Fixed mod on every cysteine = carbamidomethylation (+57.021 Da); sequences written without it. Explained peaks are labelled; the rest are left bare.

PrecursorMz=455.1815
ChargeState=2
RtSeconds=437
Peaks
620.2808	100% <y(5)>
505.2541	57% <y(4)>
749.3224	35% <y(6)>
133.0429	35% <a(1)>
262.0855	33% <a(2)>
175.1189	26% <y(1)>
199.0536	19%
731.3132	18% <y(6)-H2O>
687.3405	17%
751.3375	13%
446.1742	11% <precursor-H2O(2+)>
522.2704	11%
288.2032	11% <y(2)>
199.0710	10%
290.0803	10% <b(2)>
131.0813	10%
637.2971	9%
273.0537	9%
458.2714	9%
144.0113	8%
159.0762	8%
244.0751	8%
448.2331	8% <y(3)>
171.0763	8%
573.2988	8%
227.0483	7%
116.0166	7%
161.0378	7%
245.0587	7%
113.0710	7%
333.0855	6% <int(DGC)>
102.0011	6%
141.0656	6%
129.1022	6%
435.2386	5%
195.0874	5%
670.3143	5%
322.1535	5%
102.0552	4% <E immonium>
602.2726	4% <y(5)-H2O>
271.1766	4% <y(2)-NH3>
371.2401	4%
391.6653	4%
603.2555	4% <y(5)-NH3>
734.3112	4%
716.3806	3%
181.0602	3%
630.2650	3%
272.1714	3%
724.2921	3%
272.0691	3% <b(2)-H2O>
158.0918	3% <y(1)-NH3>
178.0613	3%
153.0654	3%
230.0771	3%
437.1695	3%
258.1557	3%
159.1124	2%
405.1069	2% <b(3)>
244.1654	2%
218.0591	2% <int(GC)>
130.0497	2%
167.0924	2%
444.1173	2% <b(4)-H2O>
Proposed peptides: {"CEDGCIR": 0.99}
Modifications: only the fixed ones; Error: +0.5 ppm; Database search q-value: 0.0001; From protein: Glutaryl-CoA dehydrogenase, mitochondrial (GCDH, Q92947); Organism: Homo sapiens; Neutral mass: 908.348 Da; Order taken from the database: none

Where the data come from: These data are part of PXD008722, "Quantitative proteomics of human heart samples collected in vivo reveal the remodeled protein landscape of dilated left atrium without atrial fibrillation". Material from Homo sapiens was analysed. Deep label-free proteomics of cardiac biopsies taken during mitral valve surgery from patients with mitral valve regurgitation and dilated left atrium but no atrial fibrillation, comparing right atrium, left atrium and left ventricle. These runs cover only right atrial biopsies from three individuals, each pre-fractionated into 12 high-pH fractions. Experimental condition: material: right atrium biopsy; clinical group: mitral valve regurgitation; fraction: 5. The peptides result from digestion with trypsin. The peptide ions were fragmented by HCD; the mass spectrometer was Q Exactive.